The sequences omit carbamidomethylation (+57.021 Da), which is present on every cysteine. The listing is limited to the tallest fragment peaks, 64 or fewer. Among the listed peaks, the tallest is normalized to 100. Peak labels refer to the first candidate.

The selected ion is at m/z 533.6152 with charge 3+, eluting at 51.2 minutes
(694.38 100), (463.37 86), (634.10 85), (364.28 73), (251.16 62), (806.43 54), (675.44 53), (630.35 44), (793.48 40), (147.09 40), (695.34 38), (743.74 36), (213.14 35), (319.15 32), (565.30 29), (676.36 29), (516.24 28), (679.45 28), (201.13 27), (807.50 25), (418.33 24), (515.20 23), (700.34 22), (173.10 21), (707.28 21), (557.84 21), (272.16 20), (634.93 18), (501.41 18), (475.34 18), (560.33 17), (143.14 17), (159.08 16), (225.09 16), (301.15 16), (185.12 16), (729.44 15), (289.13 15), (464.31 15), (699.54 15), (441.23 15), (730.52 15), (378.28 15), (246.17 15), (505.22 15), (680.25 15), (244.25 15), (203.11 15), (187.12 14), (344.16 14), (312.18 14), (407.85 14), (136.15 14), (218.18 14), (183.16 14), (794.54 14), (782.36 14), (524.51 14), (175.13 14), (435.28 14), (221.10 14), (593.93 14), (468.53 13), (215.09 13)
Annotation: 694.38 y6; 463.37 b4; 364.28 b3; 251.16 b2; 806.43 b7; 675.44 b6; 793.48 y7; 147.09 y1; 695.34 y6 isotope; 743.74 y13++; 319.15 y3; 565.30 y5; 201.13 y2-NH3; 807.50 b7 isotope; 418.33 y4; 464.31 b4 isotope; 218.18 y2; 794.54 y7 isotope
Suggested sequence: IHIVPDMVEM(+15.99)VTAK [near certain]
Elemental formula: C70H119N17O21S2 | Theoretical neutral mass: 1597.8208 Da | Precursor mass error: +1.9 ppm | Matched intensity: 46% | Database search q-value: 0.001 | Source protein: Nebulin (NEB, P20929) | Residues the ladder does not order: P5-D6

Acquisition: The sample was prepared from Homo sapiens. Sample conditions: material: skeletal muscle biopsy; clinical group: healthy (no neuromuscular disorder); extract: whole tissue protein lysate, tryptic digest. Protease for the digest: trypsin. Fragment spectra were generated by HCD and measured on Orbitrap Fusion Lumos. Fragment tolerance: 0.5 m/z.